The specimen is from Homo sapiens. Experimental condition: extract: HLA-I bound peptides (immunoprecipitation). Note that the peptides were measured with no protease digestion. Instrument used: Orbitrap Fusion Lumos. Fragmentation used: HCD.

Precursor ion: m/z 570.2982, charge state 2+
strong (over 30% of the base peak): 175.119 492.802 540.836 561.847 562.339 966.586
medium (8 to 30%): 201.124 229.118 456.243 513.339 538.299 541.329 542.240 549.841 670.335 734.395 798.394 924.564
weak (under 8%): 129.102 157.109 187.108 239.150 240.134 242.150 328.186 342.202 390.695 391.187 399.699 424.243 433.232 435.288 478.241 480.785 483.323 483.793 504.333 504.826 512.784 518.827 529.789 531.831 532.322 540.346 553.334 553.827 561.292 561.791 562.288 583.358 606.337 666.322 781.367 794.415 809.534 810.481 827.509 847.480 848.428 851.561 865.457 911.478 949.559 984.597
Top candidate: DLIQKGYM[+15.9949]R (confidence 0.99)
Backbone bonds with an ion: 6 of 8 | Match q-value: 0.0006 | Neutral mass: 1138.582 Da | Order not fixed by the main ion series: G6-M8
Ions assigned:
ion	m/z
y1	175.119
y4	542.240
y5	670.335
y6	798.394
y6 2+	399.699
y7	911.478
y7 2+	456.243
y8 2+	512.784
b2	229.118
b3	342.202
y1-H2O	157.109
y4-CH4SO	478.241
y5-CH4SO	606.337
y6-CH4SO	734.395
y6-NH3	781.367
y6-NH3 2+	391.187
y7-CH4SO	847.480
y7-CH4SO 2+	424.243
y8-CH4SO 2+	480.785
a2	201.124
parent-CH4SO 2+	538.299
parent-H2O 2+	561.292